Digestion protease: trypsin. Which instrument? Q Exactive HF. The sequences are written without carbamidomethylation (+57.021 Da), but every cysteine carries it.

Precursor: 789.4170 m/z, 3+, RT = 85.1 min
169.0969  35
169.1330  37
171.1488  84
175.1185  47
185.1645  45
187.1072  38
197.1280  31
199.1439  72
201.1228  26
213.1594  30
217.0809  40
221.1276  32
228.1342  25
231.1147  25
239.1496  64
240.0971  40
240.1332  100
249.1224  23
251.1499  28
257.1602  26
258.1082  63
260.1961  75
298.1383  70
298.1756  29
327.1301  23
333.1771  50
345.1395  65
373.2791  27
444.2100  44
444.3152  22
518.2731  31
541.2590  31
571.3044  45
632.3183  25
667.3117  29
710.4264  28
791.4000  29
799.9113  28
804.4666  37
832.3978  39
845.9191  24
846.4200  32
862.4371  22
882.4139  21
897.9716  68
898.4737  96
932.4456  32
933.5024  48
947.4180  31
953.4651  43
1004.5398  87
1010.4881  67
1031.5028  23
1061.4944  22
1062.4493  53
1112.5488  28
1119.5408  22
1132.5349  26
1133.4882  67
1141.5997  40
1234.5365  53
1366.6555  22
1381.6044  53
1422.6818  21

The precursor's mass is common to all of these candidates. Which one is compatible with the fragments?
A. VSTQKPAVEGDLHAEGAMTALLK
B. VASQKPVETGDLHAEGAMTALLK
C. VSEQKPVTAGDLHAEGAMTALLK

Which one? C, VSEQKPVTAGDLHAEGAMTALLK. The b and y ions that match come to 11 for A, 11 for B and 14 for C.

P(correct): 99%
Assignments:
* 260.1961 = y_2
* 373.2791 = y_3
* 444.3152 = y_4
* 804.4666 = y_8
* 933.5024 = y_9
* 1004.5398 = y_10
* 1141.5997 = y_11
* 571.3044 = y_11^2
* 799.9113 = y_16^2
* 897.9716 = y_18^2
* 187.1072 = b_2
* 444.2100 = b_4
* 1112.5488 = b_11
* 845.9191 = b_17^2
* 791.4000 = y_16-NH3^2
* 169.0969 = b_2-H2O
* 298.1383 = b_3-H2O
* 240.0971 = int(AEG-H2O)
* 258.1082 = int(AEG)
* 298.1756 = int(PVT)
* 327.1301 = int(SEQ-H2O)
* 345.1395 = int(SEQ)
* 541.2590 = int(PVTAGD)
* 846.4200 = b_17^2 M+1
* 898.4737 = y_18^2 M+1
Likely also present: VVFTADDAEAWAER/2 at m/z 790.37, with y_1 175.1185, b_2 199.1439, y_7 832.3978, y_8 947.4180, y_9 1062.4493, y_10 1133.4882, y_11 1234.5365, y_12 1381.6044